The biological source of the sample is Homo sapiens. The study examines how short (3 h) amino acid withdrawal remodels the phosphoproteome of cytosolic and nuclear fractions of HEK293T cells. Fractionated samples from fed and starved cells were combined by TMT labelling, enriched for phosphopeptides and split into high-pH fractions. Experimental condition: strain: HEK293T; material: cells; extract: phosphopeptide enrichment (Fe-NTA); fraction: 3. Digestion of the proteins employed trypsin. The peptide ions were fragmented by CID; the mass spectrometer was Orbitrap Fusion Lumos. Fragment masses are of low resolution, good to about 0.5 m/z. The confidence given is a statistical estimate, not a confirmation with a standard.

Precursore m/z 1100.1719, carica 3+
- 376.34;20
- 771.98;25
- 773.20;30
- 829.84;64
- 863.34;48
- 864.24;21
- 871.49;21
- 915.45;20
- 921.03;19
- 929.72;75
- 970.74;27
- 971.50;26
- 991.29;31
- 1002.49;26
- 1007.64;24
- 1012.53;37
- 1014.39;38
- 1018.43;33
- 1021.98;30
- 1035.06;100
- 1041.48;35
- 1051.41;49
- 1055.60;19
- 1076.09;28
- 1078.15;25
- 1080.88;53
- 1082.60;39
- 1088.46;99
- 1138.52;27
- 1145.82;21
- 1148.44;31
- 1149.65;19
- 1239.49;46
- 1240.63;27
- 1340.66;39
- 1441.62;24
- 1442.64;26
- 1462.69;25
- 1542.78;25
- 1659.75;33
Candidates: {"[TMT6plex]-EFGDQAEAAQDAT[Phospho]LTTTTFQNEDEK[TMT6plex]": "very likely"}
Modified residues: a TMT 6/10/11-plex tag on the N-terminus, phosphorylation on T13 and a TMT 6/10/11-plex tag on K25
Calculated mass: 3297.4968 Da
Explained intensity: 47%
Backbone bonds with an ion: 9 of 24
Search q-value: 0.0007
Protein: Condensin complex subunit 3 (NCAPG, Q9BPX3)
Position in protein: 900-924
Order not fixed by the main ion series: E1-A9, Q10-L14, N21-E24
Peak annotations: b15²⁺ = 929.72 | b14-H3PO4²⁺ = 829.84 | b18²⁺ = 1080.88 | y5 = 863.34 | y8 = 1239.49 | y9 = 1340.66 | b9 = 1148.44 | y6 = 991.29 | b13-H3PO4²⁺ = 773.20 | y16²⁺ = 1076.09 | y7 = 1138.52 | y8 13C = 1240.63 | b16-H2O²⁺ = 970.74 | y10 13C = 1442.64 | y11 = 1542.78 | y11²⁺ = 771.98 | y10 = 1441.62 | y5 13C = 864.24 | y1 = 376.34